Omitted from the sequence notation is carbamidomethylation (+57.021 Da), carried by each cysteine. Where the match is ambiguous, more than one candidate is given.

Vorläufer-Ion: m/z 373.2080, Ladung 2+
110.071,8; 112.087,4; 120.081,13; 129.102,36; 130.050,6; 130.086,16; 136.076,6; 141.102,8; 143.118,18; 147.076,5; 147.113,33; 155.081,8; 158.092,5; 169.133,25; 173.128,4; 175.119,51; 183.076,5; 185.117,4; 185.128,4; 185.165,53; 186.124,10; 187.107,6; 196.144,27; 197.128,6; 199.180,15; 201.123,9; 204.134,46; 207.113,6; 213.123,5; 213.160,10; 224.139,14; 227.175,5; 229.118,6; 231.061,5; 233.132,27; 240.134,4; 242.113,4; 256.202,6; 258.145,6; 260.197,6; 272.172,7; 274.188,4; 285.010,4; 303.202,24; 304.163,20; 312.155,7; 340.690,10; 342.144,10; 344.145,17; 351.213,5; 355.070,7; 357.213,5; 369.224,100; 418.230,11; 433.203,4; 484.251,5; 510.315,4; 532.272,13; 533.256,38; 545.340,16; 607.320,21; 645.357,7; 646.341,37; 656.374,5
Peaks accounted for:
147.113	y1
204.134	y2
303.202	y3
418.230	y4
533.256	y5
646.341	y6
213.160	b2
129.102	y1-18
130.086	y1-17
186.124	y2-18
187.107	y2-17
185.165	a2
344.145	int. LDD
Top candidate: VLDDVGK (99%)
Modified residues: none
Intensity explained: 37%
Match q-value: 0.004
Species: Bos taurus

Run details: Biological source: Bos taurus. The proteins were cleaved with trypsin. Instrument: Orbitrap Exploris 480, HCD.